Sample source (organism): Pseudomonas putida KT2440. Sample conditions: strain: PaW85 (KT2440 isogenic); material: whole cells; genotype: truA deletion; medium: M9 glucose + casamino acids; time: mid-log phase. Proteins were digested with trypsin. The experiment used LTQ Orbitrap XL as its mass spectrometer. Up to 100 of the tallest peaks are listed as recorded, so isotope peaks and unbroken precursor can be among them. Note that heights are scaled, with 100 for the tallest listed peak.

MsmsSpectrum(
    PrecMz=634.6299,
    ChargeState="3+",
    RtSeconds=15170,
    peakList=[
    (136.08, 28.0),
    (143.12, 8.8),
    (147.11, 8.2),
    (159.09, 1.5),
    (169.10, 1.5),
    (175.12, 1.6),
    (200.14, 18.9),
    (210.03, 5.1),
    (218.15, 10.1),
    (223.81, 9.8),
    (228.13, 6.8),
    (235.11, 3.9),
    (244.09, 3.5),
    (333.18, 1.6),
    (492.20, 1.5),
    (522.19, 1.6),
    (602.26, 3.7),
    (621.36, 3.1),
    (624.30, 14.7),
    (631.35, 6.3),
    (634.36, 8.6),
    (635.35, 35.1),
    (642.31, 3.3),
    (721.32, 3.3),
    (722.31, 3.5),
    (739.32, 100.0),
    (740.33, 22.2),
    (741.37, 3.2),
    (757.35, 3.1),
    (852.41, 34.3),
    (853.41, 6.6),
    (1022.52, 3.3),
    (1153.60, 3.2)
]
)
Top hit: NLMNEFMGLIDGAYDAK
Match confidence: 0.99
Modified residues: none
Elemental formula: C83H128N20O27S2
Theoretical neutral mass: 1900.8699 Da
Backbone bonds with an ion: 9 of 16
Protein: Homogentisate 1,2-dioxygenase (hmgA, A0AAD0L4H9)
Location: 333-349
Assigned peaks:
imm Y 136.08
y1 147.11
a2 200.14
y2 218.15
b2 228.13
AY internal 235.11
NE internal 244.09
y3 333.18
b5 602.26
y6 624.30
y12-NH3^2 642.31
y7-H2O 721.32
y7-NH3 722.31
y7 739.32
y7+i 740.33
y8 852.41
y8+i 853.41
y10 1022.52